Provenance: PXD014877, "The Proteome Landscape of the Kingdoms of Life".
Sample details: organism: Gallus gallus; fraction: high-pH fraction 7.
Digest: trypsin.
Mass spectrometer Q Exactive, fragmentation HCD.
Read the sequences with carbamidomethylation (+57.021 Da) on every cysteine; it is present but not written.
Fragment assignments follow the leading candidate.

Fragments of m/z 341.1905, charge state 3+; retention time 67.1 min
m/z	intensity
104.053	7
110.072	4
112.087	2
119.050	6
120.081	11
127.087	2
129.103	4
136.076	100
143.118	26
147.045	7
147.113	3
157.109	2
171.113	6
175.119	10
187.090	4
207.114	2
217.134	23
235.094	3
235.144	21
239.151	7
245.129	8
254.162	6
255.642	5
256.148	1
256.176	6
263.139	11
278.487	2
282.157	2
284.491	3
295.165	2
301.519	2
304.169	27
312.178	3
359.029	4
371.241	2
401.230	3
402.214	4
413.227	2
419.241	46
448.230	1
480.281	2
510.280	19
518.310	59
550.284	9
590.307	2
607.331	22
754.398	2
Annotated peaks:
ion	m/z
imm H	110.072
imm R-NH3	112.087
imm F	120.081
a2	143.118
y1-H2O	157.109
b2	171.113
y1	175.119
y3++	207.114
y4++	255.642
y7+++	284.491
y5-H2O++	295.165
y5++	304.169
y2	312.178
y3	413.227
y4	510.280
y5-NH3	590.307
y5	607.331
y6	754.398
Candidate: AVPFPPTHR [0.99]
Modified residues: none | Formula: C48H72N14O11 | Precursor mass error: -0.8 ppm | Intensity explained: 30% | Order taken from the database: A1-V2